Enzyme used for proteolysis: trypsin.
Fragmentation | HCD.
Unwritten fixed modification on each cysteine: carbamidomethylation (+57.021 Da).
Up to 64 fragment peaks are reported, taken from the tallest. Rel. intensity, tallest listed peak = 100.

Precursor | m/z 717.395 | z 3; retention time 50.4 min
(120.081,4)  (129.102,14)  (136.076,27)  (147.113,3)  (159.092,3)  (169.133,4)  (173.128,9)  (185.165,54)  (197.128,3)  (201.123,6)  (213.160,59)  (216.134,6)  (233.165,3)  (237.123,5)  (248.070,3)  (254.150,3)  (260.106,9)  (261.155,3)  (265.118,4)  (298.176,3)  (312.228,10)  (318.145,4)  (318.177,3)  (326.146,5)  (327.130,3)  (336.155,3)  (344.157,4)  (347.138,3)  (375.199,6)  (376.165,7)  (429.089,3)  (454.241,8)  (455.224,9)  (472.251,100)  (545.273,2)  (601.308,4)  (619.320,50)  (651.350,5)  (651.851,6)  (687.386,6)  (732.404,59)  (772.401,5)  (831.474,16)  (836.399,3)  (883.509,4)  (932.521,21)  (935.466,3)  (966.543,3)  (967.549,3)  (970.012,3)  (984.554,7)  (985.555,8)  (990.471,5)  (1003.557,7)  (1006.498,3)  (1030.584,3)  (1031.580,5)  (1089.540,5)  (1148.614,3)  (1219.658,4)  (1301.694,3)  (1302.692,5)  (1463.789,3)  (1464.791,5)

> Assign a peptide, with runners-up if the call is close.
VLVCSKPVTYATVIFPGGNK
Match probability: 0.99

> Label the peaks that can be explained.
120.081: immonium F, 129.102: y1-H2O, 136.076: immonium Y, 147.113: y1, 169.133: internal PV-CO, 173.128: internal VT-CO, 185.165: a2, 197.128: internal PV, 201.123: internal VT, 213.160: b2, 216.134: internal SK, 237.123: internal TY-CO, 248.070: internal CS, 260.106: internal VC, 261.155: y2, 265.118: internal TY, 298.176: internal PVT, 312.228: b3, 318.145: internal TYA-H2O, 318.177: y3, 326.146: internal PGGN, 336.155: internal TYA, 347.138: internal VCS, 375.199: y4, 376.165: internal CSK, 455.224: y5-NH3, 619.320: y6, 651.350: b12-H2O²⁺, 651.851: b12-H2O²⁺+i, 687.386: b6, 732.404: y7, 831.474: y8, 883.509: b8, 932.521: y9, 966.543: b9-H2O, 967.549: b9-H2O+i, 984.554: b9, 985.555: y10-H2O, 1003.557: y10, 1148.614: y11-H2O, 1301.694: b12-H2O, 1302.692: b12-H2O+i, 1463.789: y14, 1464.791: y14+i

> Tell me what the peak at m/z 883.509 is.
m/z 883.509 represents b8, namely the first 8 residues (VLVCSKPV), charge 1+.